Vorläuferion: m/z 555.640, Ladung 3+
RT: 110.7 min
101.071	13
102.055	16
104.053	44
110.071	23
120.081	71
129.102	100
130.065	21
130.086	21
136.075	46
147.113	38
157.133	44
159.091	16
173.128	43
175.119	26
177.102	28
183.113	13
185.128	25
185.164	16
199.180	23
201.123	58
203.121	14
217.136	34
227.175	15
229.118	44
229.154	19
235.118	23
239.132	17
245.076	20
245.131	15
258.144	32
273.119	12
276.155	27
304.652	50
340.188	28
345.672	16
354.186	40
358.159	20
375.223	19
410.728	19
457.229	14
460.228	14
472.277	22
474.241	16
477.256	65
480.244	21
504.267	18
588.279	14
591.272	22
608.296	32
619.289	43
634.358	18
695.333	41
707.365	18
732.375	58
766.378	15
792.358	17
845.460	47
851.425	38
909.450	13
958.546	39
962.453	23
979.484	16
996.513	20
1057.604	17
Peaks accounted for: 102.06 [E immonium]; 104.05 [M immonium]; 110.07 [H immonium]; 129.10 [y1-H2O+]; 130.09 [y1-NH3+]; 147.11 [y1+]; 239.13 [b4++]; 258.14 [y2-H2O+]; 276.16 [y2+]; 304.65 [b5++]; 345.67 [b6-NH3++]; 354.19 [b6++]; 358.16 [int LDE]; 375.22 [y3+]; 410.73 [b7++]; 457.23 [int LDEV]; 460.23 [b4-NH3+]; 477.26 [b4+]; 504.27 [y4+]; 591.27 [b5-NH3+]; 608.30 [b5+]; 619.29 [y5+]; 707.37 [b6+]; 732.38 [y6+]; 845.46 [y7+]; 958.55 [y8+]; 1057.60 [y9+]
Peptide candidates: {"KNPHMVLLLDEVEK": 0.99}
Modifications: none
Elemental formula: C74H125N19O22S
Matched intensity: 48%
Bond coverage: 10 of 13
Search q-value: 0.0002
Observed mass: 1663.898 Da
Order not fixed by the main ion series: K1-H4

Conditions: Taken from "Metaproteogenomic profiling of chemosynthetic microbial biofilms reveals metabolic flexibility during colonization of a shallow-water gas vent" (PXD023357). Sample conditions: organism: microbial mat metagenome (Epsilon- and Gammaproteobacteria); material: filamentous microbial biofilm; setting: shallow-water marine gas vent, about 3 m depth; extract: total protein, Laemmli buffer and urea, in-gel trypsin digest; method: label-free nanoLC-MS/MS, C18, Q Exactive HF, data-dependent acquisition. Proteins were proteolysed with trypsin.